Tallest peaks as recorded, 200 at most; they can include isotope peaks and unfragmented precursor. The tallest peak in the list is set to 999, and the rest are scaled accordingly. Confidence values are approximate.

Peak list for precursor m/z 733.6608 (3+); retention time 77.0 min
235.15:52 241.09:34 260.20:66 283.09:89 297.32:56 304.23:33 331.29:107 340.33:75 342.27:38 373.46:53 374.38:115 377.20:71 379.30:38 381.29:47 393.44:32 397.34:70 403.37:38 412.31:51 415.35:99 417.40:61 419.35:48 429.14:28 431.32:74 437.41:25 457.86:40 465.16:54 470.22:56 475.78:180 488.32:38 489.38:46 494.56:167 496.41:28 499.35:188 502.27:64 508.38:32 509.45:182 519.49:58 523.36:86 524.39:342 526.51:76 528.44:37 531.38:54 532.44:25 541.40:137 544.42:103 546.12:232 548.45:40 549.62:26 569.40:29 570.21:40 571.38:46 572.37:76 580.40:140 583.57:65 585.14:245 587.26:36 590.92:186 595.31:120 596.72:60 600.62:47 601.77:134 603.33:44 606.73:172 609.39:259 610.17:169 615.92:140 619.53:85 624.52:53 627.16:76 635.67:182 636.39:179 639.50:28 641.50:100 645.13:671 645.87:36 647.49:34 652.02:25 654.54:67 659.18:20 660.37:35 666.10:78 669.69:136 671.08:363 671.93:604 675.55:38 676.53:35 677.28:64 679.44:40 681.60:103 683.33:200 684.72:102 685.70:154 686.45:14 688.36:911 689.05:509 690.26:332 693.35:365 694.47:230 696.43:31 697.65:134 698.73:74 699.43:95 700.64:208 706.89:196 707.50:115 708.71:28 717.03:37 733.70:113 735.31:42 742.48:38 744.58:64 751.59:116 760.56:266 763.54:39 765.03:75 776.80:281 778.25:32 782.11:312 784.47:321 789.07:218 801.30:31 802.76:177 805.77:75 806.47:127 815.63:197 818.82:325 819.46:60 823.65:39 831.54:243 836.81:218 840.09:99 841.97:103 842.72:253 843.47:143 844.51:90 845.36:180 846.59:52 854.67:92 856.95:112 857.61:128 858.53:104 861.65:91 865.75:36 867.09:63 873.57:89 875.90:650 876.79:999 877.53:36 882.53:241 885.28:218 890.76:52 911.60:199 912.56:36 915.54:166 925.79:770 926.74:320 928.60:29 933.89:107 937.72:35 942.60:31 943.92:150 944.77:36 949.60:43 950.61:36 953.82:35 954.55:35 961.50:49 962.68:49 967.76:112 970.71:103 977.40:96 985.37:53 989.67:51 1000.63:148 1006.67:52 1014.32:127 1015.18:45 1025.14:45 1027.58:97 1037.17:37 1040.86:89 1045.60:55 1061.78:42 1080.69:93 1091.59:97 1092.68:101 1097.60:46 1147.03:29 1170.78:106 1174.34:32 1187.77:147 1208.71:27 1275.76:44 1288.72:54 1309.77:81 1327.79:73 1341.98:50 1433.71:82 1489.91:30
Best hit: EGYVDM(+15.99)ISAGN(+0.98)GFATHDIER, probability 0.90
Modifications: oxidation on M6 and deamidation on N11; Monoisotopic mass: 2197.9586 Da; Precursor error: +0.9 ppm; Explained intensity: 22%; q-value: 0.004; Neutral mass: 2197.961 Da; Residues whose order the peaks leave open: E1-G2, M6-I7, G10-N11, G12-I18, E19-R20
Fragment matches: 304.23 -> y2; 546.12 -> y15^3 or b5-H2O; 609.39 -> y11^2; 645.13 -> y12^2; 671.08 -> b13-H2O^2; 671.93 -> y18^3; 688.36 -> y13^2; 693.35 -> b6-H2O; 818.82 -> y15^2; 875.90 -> y16^2; 925.79 -> y17^2; 1045.60 -> y9; 1288.72 -> y12

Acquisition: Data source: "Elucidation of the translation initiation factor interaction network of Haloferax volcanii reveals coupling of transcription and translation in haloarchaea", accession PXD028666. The sample was obtained from Haloferax volcanii. Sample details: material: cytoplasmic extract, nickel affinity eluate; extract: His6-tag co-affinity isolation, tryptic digest. Digestion: trypsin. Spectra from LTQ Orbitrap Velos, fragmentation method CID. Fragment tolerance: 0.5 m/z.